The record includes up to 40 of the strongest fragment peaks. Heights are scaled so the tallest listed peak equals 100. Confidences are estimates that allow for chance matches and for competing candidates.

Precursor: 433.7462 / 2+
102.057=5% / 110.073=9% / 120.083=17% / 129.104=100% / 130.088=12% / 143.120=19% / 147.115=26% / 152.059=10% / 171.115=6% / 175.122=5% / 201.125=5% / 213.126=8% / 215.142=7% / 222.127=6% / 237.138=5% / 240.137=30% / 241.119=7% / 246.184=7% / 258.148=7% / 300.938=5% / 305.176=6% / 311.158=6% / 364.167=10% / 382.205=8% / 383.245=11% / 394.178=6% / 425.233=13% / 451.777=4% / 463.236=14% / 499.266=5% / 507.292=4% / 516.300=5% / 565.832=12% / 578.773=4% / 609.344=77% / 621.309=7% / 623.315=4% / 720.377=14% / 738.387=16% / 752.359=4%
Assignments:
y1 +K: 147.115
y2 +V: 246.184
y3 +H: 383.245
y5 +PE: 609.344
y5^2: 305.176
y6 +E: 738.387
b2 +KE: 258.148
b5 +PEH: 621.309
b5^2: 311.158
b6 +V: 720.377
y1-18: 129.104
y1-17: 130.088
b2-18: 240.137
b2-17: 241.119
precursor-17^2: 425.233
int HV: 237.138
int PEH: 364.167
int PEHV: 463.236
immonium E: 102.057
immonium H: 110.073
Matches:
* KEPEHVK	very strong, 98%
PTMs: none
Formula: C38H63N11O12
Precursor mass error: +13.9 ppm
Matched intensity: 73%
Protein match: DEAD-box ATP-dependent RNA helicase CshA (cshA, A0AAW8RAM1)
Taxon: Carnobacterium divergens
Neutral mass: 865.478 Da
Residues the ladder does not order: P3-E4

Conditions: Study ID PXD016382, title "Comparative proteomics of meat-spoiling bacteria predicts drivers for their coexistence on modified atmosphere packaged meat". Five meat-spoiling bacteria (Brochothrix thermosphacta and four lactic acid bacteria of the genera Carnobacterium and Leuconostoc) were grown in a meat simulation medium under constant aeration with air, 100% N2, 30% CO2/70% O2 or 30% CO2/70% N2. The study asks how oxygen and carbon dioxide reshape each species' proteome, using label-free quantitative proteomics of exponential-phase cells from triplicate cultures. Sample details: material: bacterial cells; medium: meat simulation medium; time: exponential growth phase. Proteins were digested with trypsin. The fragmentation method was HCD, and the measurements were made on Q Exactive HF-X.